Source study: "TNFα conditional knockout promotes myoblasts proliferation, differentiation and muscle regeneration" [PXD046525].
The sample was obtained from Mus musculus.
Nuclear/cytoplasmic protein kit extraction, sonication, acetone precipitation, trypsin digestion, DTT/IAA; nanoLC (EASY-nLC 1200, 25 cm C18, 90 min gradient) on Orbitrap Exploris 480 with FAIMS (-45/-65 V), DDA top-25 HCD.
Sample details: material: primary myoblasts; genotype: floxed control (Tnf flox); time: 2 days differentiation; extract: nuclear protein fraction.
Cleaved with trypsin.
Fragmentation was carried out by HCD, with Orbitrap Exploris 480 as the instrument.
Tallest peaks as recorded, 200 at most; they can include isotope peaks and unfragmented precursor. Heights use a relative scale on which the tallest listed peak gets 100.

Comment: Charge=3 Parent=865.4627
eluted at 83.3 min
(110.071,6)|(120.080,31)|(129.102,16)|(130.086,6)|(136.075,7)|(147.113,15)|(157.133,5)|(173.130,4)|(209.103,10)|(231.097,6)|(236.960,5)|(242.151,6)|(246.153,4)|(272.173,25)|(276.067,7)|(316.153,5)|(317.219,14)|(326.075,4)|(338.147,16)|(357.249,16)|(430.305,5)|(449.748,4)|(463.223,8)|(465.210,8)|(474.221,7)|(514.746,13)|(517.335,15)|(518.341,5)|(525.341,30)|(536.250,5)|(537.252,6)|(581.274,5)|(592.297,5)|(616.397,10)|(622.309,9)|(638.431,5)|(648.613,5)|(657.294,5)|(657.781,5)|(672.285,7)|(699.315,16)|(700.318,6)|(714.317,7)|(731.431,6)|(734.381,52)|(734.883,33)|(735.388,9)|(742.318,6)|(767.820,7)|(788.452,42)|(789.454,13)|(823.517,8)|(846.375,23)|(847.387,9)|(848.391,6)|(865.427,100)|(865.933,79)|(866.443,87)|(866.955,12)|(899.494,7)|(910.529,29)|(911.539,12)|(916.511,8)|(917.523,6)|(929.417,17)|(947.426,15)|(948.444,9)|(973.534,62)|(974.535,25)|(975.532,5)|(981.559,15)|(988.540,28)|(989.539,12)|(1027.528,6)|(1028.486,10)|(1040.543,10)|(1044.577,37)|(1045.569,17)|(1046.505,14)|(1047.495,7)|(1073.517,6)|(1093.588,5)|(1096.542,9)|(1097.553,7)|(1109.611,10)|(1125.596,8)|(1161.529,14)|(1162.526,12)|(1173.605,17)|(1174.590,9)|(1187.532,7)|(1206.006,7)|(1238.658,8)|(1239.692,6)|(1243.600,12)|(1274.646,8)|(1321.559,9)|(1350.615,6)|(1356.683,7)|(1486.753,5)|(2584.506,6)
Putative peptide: KPADMPQGSLAFLEQASANIPAPLK (0.90)
Modified residues: none | Chemical formula: C116H188N30O35S | Precursor error: +3.4 ppm | Bonds covered: 11 of 24 | Protein: Mediator of RNA polymerase II transcription subunit 28 (Med28, Q920D3) | Species: Mus musculus | Residues the ladder does not order: K1-A11, A18-N19, P21-A22, P23-L24
Ions assigned:
  120.080 imm(F)
  129.102 y1-H2O
  130.086 y1-NH3
  147.113 y1
  357.249 y3
  525.341 y5
  622.309 b12^2
  638.431 y6
  734.381 b14-H2O^2
  734.883 b14-H2O^2 13C
  735.388 b14-H2O^2 13C2
  823.517 y8
  910.529 y9
  911.539 y9 13C
  981.559 y10
  1096.542 b11
  1097.553 b11 13C
  1109.611 y11
  1238.658 y12
  1243.600 b12
  1356.683 b13
Apparently also in the isolation window: AHEPTYFTVDC[Carbamidomethyl]TEAGQGDVSIGIK (3+), giving b2 209.103, y3 317.219, b3 338.147, y5 517.335, y6 616.397, y7 731.431, y8 788.452, b7 846.375, y9 916.511, b8 947.426, y10 973.534, y12 1173.605, y13 1274.646